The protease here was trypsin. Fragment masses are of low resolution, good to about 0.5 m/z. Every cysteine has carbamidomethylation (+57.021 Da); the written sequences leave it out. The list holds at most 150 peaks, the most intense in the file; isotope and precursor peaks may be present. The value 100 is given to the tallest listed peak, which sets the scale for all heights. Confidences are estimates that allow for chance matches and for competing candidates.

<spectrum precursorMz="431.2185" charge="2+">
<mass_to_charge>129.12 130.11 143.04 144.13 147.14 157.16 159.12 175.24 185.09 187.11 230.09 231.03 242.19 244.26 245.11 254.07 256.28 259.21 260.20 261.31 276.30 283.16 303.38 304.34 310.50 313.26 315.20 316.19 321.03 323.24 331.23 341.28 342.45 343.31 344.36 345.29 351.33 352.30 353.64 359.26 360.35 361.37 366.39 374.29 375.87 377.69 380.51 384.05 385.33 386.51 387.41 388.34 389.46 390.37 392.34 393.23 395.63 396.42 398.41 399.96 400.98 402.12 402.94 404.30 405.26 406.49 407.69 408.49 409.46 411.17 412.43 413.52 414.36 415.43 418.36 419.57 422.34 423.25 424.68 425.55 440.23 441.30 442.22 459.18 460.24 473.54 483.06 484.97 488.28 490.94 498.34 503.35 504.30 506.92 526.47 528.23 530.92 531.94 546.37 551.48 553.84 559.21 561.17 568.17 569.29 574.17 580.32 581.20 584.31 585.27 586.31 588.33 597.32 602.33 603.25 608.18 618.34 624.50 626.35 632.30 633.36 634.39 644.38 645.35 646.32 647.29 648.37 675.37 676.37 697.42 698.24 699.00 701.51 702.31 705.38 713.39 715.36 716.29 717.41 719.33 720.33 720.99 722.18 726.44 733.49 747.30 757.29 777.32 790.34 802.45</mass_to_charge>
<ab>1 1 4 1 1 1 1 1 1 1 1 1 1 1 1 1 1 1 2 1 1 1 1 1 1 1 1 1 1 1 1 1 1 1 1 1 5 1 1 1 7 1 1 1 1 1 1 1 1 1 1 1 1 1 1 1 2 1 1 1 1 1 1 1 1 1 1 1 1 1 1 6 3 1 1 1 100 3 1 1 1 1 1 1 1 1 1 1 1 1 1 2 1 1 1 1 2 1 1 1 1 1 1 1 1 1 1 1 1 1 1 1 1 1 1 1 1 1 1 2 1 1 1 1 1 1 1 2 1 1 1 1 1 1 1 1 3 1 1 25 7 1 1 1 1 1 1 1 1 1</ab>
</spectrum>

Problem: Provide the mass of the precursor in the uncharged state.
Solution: Neutral mass = 2 × (m/z − 1.00728) = 860.422 Da.

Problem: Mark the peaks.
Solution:
m/z 143.04: b2
m/z 351.33: y6-18(2+)
m/z 360.35: y6(2+)
m/z 422.34: prec-18(2+)
m/z 503.35: y4
m/z 504.30: y4 iso1
m/z 632.30: y5
m/z 633.36: y5 iso1
m/z 715.36: b7
m/z 716.29: b7 iso1
m/z 719.33: y6
m/z 720.33: y6 iso1

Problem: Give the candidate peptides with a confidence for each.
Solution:
1) AASENELK (prob. 0.99)

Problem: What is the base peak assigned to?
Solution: m/z 422.34, ion prec-18(2+), the whole peptide after loss of water.

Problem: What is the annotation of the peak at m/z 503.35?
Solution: The signal at m/z 503.35 is annotated y4: the last 4 residues (NELK), charge 1+.